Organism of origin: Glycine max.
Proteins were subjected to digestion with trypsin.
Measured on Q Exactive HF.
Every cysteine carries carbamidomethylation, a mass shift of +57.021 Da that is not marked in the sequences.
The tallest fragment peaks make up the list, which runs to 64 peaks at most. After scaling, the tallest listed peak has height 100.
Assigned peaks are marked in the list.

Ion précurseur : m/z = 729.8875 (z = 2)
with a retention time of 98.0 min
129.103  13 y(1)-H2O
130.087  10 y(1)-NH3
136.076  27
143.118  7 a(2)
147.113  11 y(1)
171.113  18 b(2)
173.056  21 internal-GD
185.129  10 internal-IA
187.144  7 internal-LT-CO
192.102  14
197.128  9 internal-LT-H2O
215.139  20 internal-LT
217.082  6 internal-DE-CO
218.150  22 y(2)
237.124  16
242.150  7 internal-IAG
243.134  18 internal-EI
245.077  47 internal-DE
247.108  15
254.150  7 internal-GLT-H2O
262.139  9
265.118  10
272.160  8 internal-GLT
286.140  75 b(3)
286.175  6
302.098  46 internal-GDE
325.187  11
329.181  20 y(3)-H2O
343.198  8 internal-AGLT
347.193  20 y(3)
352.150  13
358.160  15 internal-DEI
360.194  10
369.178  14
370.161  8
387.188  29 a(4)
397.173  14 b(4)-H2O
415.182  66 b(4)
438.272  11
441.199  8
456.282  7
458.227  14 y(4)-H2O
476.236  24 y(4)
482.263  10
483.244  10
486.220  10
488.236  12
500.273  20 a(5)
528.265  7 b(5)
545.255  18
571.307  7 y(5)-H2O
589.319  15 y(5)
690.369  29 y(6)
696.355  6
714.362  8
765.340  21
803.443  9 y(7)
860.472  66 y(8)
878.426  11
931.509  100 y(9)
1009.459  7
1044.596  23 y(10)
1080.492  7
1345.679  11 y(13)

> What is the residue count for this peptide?
Its length is 14 residues.

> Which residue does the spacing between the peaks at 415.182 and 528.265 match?
It works out to 113.083, which fits leucine or isoleucine (L/I) (residue mass 113.084).

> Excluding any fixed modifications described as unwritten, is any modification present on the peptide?
None to report.

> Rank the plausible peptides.
LGDEIAGLTLEEAK [99%]

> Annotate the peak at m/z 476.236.
m/z 476.236 is assigned as y(4), that is, the last 4 residues (EEAK), charge 1+.

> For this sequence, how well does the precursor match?
Taking 729.8879 as the calculated m/z, the error equals -0.6 ppm.

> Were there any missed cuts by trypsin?
Missed cleavages: none.

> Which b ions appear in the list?
b2, b3, b4 and b5.